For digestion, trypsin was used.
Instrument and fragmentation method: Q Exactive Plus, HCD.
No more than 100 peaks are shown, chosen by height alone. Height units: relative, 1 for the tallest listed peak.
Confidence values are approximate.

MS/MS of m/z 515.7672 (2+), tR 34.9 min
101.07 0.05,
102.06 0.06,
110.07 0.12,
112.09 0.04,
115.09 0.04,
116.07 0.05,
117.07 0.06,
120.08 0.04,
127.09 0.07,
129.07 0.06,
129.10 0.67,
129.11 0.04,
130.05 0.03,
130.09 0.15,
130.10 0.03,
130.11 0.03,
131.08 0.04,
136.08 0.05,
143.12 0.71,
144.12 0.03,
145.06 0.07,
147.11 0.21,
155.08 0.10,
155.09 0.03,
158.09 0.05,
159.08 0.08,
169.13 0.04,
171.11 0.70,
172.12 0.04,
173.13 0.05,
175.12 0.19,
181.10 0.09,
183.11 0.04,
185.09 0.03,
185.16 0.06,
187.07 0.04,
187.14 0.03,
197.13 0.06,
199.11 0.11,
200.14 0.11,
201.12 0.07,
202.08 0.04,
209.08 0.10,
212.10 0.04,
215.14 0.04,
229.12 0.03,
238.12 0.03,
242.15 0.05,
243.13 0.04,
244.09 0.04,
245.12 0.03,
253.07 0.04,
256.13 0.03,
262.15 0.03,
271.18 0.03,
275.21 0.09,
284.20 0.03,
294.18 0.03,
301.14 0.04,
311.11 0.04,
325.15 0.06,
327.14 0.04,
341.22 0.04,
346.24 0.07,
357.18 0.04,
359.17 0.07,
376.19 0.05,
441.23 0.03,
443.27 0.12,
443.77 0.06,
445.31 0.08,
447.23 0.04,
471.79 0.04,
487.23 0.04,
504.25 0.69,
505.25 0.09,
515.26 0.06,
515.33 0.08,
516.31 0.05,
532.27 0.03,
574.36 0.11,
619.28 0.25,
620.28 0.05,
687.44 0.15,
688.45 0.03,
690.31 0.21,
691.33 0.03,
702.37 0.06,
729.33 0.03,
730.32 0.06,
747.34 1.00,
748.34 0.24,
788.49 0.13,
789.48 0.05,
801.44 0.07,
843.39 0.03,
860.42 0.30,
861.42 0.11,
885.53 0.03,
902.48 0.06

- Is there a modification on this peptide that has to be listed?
  No, there is none to report.

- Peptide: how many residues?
  Number of residues: 11.

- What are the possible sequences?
  - AVIGADGANSR (almost certain)

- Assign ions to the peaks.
  internal-GA-CO: 101.07
immonium R-NH3: 112.09
internal-GA: 129.07
immonium R: 129.11
a2: 143.12
a2 M+1: 144.12
y1-NH3: 158.09
internal-AD-CO: 159.08
b2: 171.11
b2 M+1: 172.12
y1: 175.12
internal-AD: 187.07
internal-NS: 202.08
internal-IGA: 242.15
internal-GAD: 244.09
y2-NH3: 245.12
y2: 262.15
b3: 284.20
y6-H2O++: 301.14
b4: 341.22
internal-IGAD: 357.18
y3-NH3: 359.17
y3: 376.19
y4: 447.23
y5-NH3: 487.23
y5: 504.25
y5 M+1: 505.25
y6: 619.28
y6 M+1: 620.28
y7: 690.31
y8-NH3: 730.32
y8: 747.34
y8 M+1: 748.34
y9-NH3: 843.39
y9: 860.42
y9 M+1: 861.42